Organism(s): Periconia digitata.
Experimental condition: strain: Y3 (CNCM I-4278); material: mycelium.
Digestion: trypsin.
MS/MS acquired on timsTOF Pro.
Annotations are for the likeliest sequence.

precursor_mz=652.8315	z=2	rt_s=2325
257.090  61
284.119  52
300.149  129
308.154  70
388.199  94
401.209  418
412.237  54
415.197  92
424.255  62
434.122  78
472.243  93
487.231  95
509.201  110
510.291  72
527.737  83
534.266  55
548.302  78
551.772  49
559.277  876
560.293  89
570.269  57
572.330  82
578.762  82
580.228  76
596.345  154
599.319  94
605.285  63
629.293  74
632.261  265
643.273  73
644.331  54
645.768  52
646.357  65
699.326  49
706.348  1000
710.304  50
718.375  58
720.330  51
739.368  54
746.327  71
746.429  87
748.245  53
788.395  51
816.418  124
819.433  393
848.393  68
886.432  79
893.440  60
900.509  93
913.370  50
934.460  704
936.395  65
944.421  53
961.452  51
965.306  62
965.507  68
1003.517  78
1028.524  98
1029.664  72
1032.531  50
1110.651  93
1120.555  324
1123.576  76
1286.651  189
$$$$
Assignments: {"401.209": "y_3", "472.243": "y_4", "559.277": "y_5", "706.348": "y_6", "819.433": "y_7", "934.460": "y_8", "1120.555": "y_9", "599.319": "b_5", "551.772": "y_9-H2O^2", "886.432": "b_8-H2O", "644.331": "precursor-NH3^2", "415.197": "int LWD"}
Shortlist:
* ALWDLFSAPER, 99%
Modified residues: none
Calculated mass: 1303.6561 Da
Error: -5.9 ppm
Intensity explained: 50%
Backbone bonds with an ion: 7 of 10
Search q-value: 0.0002
From protein: C2H2-type domain-containing protein (PDIGIT_LOCUS2222, A0A9W4U4R3)
Organism: Periconia digitata